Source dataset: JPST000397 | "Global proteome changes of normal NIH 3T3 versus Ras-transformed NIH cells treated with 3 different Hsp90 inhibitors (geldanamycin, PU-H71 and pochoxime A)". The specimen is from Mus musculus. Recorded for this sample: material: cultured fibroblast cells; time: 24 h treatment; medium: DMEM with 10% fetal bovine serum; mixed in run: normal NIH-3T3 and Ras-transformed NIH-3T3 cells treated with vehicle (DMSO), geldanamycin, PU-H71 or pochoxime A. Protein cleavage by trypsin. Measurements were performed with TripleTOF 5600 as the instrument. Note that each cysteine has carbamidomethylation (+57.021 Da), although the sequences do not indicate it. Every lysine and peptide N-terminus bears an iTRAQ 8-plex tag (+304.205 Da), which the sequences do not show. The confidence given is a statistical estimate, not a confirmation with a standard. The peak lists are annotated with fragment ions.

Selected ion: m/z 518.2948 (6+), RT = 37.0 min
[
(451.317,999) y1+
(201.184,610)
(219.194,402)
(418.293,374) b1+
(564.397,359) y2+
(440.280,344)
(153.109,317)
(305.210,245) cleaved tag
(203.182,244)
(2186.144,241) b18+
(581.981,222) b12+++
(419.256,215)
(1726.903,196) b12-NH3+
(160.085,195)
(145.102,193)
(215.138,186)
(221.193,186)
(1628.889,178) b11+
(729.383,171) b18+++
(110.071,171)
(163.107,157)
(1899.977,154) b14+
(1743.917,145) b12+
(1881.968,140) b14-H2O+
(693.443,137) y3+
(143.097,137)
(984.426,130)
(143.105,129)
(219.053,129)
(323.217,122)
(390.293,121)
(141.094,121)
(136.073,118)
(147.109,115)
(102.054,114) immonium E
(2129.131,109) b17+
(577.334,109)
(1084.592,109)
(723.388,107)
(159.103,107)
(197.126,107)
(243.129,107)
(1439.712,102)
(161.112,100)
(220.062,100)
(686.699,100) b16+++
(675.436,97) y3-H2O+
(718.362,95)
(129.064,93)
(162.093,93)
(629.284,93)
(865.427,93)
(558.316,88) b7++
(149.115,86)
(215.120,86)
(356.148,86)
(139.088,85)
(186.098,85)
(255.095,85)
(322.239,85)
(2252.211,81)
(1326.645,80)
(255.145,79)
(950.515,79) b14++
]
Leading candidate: IVSRPEELREDDVGTGAGLLEIK
Confidence in the match: firm
Next best: -
Modified residues: only the fixed ones
Bonds covered: 11 of 22
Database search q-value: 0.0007
Source protein: T-complex protein 1 subunit gamma (Cct3, P80318)
Taxon: Mus musculus
Residues whose order the peaks leave open: V2-E7, L8-D11, V13-G14, T15-G16